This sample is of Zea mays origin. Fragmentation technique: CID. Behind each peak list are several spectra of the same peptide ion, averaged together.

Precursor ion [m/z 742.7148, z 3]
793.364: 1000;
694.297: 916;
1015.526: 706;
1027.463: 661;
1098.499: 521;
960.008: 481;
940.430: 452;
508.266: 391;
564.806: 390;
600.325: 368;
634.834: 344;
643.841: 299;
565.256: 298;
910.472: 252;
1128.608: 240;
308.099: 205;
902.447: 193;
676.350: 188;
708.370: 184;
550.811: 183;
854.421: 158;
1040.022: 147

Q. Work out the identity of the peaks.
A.
- 565.256: y5
- 694.297: y6
- 793.364: y7
- 940.430: y8
- 1027.463: y9
- 1098.499: y10
- 910.472: y16^2
- 960.008: y17^2
- 1040.022: y18^2
- 308.099: b2
- 676.350: b5
- 902.447: b7
- 1015.526: b8
- 508.266: b8^2
- 1128.608: b9
- 564.806: b9^2
- 600.325: b10^2
- 643.841: b11^2
- 634.834: b11-H2O^2
- 708.370: b12-H2O^2

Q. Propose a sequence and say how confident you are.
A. FC[+57.0215]VLRPELIASFVEAESMK (very strong, 99%)

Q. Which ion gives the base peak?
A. mz=793.364; ion=y7; description=the last 7 residues (VEAESMK), charge 1+

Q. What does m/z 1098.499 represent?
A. The peak at m/z 1098.499 is the ion y10, which here means the last 10 residues (ASFVEAESMK), charge 1+.

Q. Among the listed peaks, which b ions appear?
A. b2, b5, b7, b8, b9, b10 and b11.

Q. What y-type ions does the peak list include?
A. y5, y6, y7, y8, y9, y10, y16, y17 and y18.